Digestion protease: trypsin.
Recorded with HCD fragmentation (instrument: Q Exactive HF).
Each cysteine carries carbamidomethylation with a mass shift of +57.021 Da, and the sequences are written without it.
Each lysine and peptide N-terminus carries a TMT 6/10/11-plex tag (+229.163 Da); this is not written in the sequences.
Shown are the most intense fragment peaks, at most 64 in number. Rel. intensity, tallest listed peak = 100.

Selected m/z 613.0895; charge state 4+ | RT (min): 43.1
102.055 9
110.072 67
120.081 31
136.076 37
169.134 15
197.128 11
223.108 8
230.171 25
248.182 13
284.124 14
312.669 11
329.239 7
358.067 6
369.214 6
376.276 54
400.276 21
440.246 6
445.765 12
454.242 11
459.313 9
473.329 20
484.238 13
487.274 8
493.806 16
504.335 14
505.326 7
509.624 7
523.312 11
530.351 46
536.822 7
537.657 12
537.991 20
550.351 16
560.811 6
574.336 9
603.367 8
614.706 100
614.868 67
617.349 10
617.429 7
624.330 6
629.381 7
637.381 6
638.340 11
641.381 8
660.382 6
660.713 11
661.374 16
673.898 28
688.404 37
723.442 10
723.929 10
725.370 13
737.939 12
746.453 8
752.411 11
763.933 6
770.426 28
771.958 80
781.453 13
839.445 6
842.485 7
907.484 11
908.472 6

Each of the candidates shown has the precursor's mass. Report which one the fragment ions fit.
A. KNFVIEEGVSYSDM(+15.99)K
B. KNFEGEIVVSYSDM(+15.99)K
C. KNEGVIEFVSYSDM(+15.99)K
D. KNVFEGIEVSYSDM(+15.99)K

C, peptide KNEGVIEFVSYSDM(+15.99)K.

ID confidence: 0.99
Fragment annotation: 614.868 = b7++ | 376.276 = y1+ | 688.404 = b8++ | 136.076 = imm(Y) | 120.081 = imm(F) | 230.171 = intact tag | 550.351 = b6++ | 661.374 = y4-CH4SO+ | 493.806 = b5++ | 781.453 = b10++ | 725.370 = y4+ | 737.939 = b9++ | 523.312 = y2+ | 638.340 = y3+ | 102.055 = imm(E) | 459.313 = y2-CH4SO+ | 574.336 = y3-CH4SO+